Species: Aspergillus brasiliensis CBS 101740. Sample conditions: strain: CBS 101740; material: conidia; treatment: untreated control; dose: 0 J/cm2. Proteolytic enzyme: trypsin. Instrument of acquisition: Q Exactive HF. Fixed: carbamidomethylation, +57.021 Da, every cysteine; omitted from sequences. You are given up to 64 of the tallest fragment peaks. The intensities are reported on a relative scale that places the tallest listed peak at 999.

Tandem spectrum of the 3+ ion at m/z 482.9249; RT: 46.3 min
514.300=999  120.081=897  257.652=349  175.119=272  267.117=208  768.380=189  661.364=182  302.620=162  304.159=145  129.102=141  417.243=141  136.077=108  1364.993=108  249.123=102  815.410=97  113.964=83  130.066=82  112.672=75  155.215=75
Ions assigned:
mz,ion
175.119,y1 +R
304.159,y2 +E
417.243,y3 +L
514.300,y4 +P
257.652,y4^2+
661.364,y5 +F
768.380,b8-H2O
249.123,internal TF
120.081,F immonium
ID: DKELGAATFPLER
How sure: very likely, 90%
Competing matches: n/a
Chemical formula: C64H103N17O21 | Calculated monoisotopic mass: 1445.7514 Da | Mass error: +1.0 ppm | Bond coverage: 5 of 12 | From protein: Tricalbin (ASPBRDRAFT_34995, A0A1L9U4F8) | Position in protein: 540-552 | Precursor neutral mass: 1445.753 Da | Order not shown by the fragments: D1-T8